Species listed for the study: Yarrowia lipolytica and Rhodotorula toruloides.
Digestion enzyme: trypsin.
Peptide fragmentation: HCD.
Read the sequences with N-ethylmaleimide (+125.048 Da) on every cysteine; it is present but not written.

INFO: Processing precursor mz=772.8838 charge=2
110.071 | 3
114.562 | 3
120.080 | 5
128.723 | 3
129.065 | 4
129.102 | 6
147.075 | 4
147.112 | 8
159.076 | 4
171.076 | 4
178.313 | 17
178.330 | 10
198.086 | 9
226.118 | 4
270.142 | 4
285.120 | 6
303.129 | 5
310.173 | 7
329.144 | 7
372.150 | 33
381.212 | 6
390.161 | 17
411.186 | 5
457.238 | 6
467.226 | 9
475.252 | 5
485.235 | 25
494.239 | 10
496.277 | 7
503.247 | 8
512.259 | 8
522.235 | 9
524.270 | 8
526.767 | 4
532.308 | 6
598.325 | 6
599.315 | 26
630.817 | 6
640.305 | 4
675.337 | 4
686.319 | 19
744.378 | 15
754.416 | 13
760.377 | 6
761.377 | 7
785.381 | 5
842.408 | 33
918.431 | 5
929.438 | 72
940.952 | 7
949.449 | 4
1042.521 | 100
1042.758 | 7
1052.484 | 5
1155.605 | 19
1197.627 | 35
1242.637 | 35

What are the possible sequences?
SSQSIISGVSSMAYK [firm]

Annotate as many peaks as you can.
129.102 y1-H2O
147.075 a2
147.112 y1
285.120 b3-H2O
303.129 b3
310.173 y2
372.150 b4-H2O
381.212 y3
390.161 b4
475.252 a5
485.235 b5-H2O
494.239 y4-H2O
503.247 b5
512.259 y4
598.325 b6-H2O
599.315 b6-NH3
686.319 y6
760.377 b8
785.381 y7
842.408 y8
929.438 y9
1042.521 y10
1155.605 y11
1242.637 y12